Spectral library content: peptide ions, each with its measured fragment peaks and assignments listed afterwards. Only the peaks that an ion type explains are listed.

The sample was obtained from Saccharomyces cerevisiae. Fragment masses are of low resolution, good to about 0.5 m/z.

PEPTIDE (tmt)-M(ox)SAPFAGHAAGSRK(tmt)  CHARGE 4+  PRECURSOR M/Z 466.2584
409.86;33 = y6^2+
443.42;100 = y11^3+
478.38;28 = y7^2+
506.88;90 = y8^2+
535.15;49 = b3
536.08;12 = b3 M+1
542.49;75 = y9^2+
664.77;51 = y11^2+
Probability correct: 99%

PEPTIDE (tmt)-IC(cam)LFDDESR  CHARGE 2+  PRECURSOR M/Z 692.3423
262.02;44 = y2
315.07;6 = a1
343.36;10 = b1
373.17;9 = y3-H2O
391.14;42 = y3
503.25;9 = b2
506.12;65 = y4
507.07;7 = y4 M+1
616.36;16 = b3
683.47;47 = p-H2O^2+
763.37;15 = b4
768.24;6 = y6
878.38;96 = b5
879.44;5 = b5 M+1
881.34;6 = y7
993.54;100 = b6
1041.29;24 = y8
1042.16;5 = y8 M+1
1122.39;67 = b7
1209.43;7 = b8
Probability correct: 99%

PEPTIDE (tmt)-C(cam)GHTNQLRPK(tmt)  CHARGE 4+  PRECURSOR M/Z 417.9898
292.75;11 = b3^2+
390.14;3 = b1
413.53;100 = p-H2O^4+
432.01;14 = b9^3+
435.78;12 = y5^2+
447.09;6 = b2
455.34;8 = b6-H2O^2+ or y2-H2O
464.36;4 = b6^2+
473.29;14 = y2
492.91;29 = y6^2+
520.94;2 = b7^2+
543.37;49 = y7^2+
Probability correct: 99%

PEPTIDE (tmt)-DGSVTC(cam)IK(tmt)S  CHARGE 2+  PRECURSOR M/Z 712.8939
345.15;17 = b1
402.14;6 = b2
463.36;19 = y2
489.25;13 = b3
560.37;8 = a4
576.45;7 = y3
588.26;13 = b4
660.41;100 = b8^2+
671.23;9 = b5-H2O
703.90;74 = p-H2O^2+
736.35;14 = y4
837.38;35 = y5
849.32;11 = b6
936.42;8 = y6
962.45;12 = b7
1023.55;5 = y7
1080.50;28 = y8
Probability correct: 99%